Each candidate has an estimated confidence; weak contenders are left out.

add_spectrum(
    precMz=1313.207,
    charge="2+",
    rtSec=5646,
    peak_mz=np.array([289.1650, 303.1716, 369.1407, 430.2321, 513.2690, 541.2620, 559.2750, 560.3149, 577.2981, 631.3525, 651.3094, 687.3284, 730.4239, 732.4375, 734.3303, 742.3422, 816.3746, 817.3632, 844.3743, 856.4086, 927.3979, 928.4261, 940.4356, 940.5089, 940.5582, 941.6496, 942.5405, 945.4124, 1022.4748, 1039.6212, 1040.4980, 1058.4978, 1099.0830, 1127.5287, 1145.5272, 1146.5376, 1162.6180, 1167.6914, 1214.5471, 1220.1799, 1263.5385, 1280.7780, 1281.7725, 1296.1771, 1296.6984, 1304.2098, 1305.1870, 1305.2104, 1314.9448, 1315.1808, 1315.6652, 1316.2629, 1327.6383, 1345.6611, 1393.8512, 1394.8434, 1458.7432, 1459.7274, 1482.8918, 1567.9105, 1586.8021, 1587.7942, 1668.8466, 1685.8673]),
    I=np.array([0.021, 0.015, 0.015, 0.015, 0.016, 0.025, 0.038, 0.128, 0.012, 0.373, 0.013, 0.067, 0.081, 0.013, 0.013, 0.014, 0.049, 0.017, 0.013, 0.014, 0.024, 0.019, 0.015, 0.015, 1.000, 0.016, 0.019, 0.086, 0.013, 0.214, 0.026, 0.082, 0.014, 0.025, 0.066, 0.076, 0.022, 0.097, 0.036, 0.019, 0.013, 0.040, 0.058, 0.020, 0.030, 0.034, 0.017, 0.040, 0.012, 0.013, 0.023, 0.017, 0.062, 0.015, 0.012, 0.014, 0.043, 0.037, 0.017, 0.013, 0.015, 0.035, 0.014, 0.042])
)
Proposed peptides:
1. TSIQEQEELSSLLQVPIVAGTINR	very high, 99%
Elemental formula: C113H193N31O40
Explained intensity: 84%
Measured neutral mass: 2624.399 Da
Marked peaks: 289.1650: y2, 560.3149: y5, 631.3525: y6, 730.4239: y7, 940.5582: y9, 1039.6212: y10, 1167.6914: y11, 1280.7780: y12, 1393.8512: y13, 1567.9105: y15, 1162.6180: y21^2, 430.2321: b4, 559.2750: b5, 687.3284: b6, 816.3746: b7, 945.4124: b8, 1058.4978: b9, 1145.5272: b10, 1345.6611: b12, 1458.7432: b13, 1586.8021: b14, 1685.8673: b15, 732.4375: y14-NH3^2, 541.2620: b5-H2O, 927.3979: b8-H2O, 1040.4980: b9-H2O, 1127.5287: b10-H2O, 1214.5471: b11-H2O, 1327.6383: b12-H2O, 1668.8466: b15-NH3, 1304.2098: precursor-H2O^2, 1146.5376: b10 isotope, 1281.7725: y12 isotope, 1394.8434: y13 isotope

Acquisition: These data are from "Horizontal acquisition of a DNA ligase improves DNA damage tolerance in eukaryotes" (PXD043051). The material is from Adineta vaga. Peptides were produced with trypsin as the protease. Instrument used: timsTOF Pro.